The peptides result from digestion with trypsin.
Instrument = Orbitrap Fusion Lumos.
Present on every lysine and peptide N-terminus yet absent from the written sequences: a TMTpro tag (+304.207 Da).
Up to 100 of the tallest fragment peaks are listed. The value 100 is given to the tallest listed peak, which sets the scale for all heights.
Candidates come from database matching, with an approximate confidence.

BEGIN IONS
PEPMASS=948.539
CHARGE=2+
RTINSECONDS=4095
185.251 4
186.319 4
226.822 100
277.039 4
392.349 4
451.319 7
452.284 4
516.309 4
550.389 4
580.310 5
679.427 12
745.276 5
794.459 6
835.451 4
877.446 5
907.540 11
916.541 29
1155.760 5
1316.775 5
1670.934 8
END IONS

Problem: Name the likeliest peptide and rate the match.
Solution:
  M(ox)QPQAIIDEVK [confident]

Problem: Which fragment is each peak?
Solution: 451.319 is y1 +K; 550.389 is y2 +V; 679.427 is y3 +E; 794.459 is y4 +D; 907.540 is y5 +I; 1316.775 is y9; 580.310 is b2 +M(ox)Q; 516.309 is b2-64; 916.541 is precursor-64^2

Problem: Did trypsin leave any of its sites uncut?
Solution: Zero missed sites.

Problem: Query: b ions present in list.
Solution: b2.

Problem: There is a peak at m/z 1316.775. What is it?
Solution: For m/z 1316.775, the assignment is y9: the last 9 residues (PQAIIDEVK), charge 1+.